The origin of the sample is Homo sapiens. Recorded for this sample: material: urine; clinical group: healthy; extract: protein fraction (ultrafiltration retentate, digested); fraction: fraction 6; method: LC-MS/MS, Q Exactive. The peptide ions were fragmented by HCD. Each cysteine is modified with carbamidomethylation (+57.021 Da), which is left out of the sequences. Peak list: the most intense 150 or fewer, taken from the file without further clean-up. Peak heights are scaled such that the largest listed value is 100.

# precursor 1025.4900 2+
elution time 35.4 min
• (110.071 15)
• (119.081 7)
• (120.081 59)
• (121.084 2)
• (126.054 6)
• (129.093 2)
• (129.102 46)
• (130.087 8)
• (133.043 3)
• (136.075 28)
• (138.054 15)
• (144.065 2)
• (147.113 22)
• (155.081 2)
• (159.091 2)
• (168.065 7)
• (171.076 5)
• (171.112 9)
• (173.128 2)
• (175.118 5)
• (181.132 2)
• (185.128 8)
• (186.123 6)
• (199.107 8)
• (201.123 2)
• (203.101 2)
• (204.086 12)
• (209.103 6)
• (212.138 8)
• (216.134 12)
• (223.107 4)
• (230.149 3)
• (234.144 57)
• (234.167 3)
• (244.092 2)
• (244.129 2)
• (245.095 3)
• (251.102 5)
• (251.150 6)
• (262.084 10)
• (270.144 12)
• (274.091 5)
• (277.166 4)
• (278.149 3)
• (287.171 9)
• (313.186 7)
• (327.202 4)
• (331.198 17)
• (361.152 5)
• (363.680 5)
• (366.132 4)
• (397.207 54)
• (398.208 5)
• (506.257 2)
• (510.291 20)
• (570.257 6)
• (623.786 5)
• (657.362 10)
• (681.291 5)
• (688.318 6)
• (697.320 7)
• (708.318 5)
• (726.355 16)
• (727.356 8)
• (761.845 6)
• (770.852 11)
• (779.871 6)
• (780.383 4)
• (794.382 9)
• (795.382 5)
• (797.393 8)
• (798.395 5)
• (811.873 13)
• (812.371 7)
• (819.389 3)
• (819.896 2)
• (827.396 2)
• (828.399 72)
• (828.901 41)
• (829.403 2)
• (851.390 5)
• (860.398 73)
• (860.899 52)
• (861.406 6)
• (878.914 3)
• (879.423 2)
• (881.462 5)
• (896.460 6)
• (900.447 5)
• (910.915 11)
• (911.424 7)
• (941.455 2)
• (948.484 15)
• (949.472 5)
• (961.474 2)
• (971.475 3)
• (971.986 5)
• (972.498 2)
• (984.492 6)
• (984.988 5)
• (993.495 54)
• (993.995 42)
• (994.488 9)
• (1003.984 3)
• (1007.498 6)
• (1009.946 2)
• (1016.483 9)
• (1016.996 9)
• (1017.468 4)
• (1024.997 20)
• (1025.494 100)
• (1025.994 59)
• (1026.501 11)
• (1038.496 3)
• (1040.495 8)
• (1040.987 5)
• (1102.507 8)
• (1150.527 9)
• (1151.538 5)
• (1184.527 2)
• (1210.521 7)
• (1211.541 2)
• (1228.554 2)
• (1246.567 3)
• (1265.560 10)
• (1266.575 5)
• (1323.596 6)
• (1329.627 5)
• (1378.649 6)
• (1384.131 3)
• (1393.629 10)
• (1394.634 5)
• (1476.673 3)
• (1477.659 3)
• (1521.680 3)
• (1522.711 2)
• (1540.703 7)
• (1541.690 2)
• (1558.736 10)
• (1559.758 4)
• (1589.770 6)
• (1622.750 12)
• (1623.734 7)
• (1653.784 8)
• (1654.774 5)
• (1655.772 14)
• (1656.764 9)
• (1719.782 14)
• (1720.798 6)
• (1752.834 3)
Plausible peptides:
1) KTTPPM(+15.99)LDSDGSFFLYSK, 90%
Mods: oxidation on M6
Precursor error: -5.4 ppm
Bonds covered: 13 of 17
Taxon: Homo sapiens
Ion assignments:
147.113	y1
234.144	y2
397.207	y3
510.291	y4
657.362	y5
948.484	y8
1150.527	y10
1265.560	y11
1378.649	y12
1622.750	y14
811.873	y14²⁺
1719.782	y15
860.398	y15²⁺
910.915	y16²⁺
230.149	b2
331.198	b3
900.447	b8
1102.507	b10
1246.567	b12
623.786	b12²⁺
1393.629	b13
697.320	b13²⁺
1540.703	b14
770.852	b14²⁺
1653.784	b15
827.396	b15²⁺
129.102	y1-H2O
130.087	y1-NH3
216.134	y2-H2O
1558.736	y14-CH4SO
779.871	y14-CH4SO²⁺
828.399	y15-CH4SO²⁺
851.390	y15-H2O²⁺
212.138	b2-H2O
313.186	b3-H2O
1228.554	b12-H2O
1329.627	b13-CH4SO
688.318	b13-H2O²⁺
761.845	b14-H2O²⁺
1752.834	b16-CH4SO
993.495	p-CH4SO²⁺
1016.483	p-H2O²⁺
1025.494	p²⁺
171.112	internal-TP-CO
199.107	internal-TP
203.101	internal-TT
223.107	internal-YS-CO
245.095	internal-PM(+15.99)
251.102	internal-YS
570.257	internal-PPM(+15.99)LD
120.081	immonium F
136.075	immonium Y
121.084	immonium F+i
398.208	y3+i
812.371	y14²⁺+i
828.901	y15-CH4SO²⁺+i
829.403	y15-CH4SO²⁺+2i
860.899	y15²⁺+i
861.406	y15²⁺+2i
911.424	y16²⁺+i
993.995	p-CH4SO²⁺+i
994.488	p-CH4SO²⁺+2i
1025.994	p²⁺+i
1026.501	p²⁺+2i
1151.538	y10+i
1266.575	y11+i
1394.634	b13+i
1654.774	b15+i
1720.798	y15+i